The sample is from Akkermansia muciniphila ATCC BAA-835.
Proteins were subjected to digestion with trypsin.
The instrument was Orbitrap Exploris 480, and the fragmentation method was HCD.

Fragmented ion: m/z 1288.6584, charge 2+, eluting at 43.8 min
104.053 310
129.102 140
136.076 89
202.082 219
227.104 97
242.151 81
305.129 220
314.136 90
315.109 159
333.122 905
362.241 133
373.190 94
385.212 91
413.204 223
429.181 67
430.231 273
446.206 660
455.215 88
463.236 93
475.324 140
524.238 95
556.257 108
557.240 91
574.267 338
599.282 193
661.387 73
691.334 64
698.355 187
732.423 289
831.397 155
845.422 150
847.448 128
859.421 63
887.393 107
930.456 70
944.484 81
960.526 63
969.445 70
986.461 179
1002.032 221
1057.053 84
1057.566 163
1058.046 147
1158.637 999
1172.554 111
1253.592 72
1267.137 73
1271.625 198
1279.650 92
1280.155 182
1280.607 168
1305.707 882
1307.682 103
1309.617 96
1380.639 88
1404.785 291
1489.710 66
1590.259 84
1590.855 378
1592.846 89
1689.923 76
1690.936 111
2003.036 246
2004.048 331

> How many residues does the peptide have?
Its length is 23 residues.

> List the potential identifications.
NSMLQPSEVWVFPTLDAADISKK
Estimated probability: 99%

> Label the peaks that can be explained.
Imm-M = 104.053; y1-18 = 129.102; b2 = 202.082; internal-LQ = 242.151; a3 = 305.129; internal-PSE = 314.136; b3-18 = 315.109; b3 = 333.122; y3 = 362.241; internal-MLQ = 373.190; internal-PSEV = 413.204; b4-17 = 429.181; b4 = 446.206; y4 = 475.324; b5-18 = 556.257; b5-17 = 557.240; b5 = 574.267; internal-PSEVW = 599.282; y6 = 661.387; internal-PSEVWV = 698.355; y7 = 732.423; y8 = 847.448; b8 = 887.393; y17-18^2+ = 944.484; y9 = 960.526; b9-17 = 969.445; b9 = 986.461; y18^2+ = 1002.032; y19-18^2+ = 1057.053; y11 = 1158.637; b10 = 1172.554; b11-18 = 1253.592; b11 = 1271.625; prec-18^2+ = 1279.650; prec-17^2+ = 1280.155; y12 = 1305.707; y13 = 1404.785; y14 = 1590.855; y15 = 1689.923; y15 M+1 = 1690.936; y18 = 2003.036; y18 M+1 = 2004.048

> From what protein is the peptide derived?
Phosphate acetyltransferase (Amuc_1428, B2UKX7), residues 281 to 303.

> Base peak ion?
The peak at m/z 1158.637 is assigned to y11, which represents the last 11 residues (PTLDAADISKK), charge 1+.

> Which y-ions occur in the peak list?
y3, y4, y6, y7, y8, y9, y11, y12, y13, y14, y15 and y18.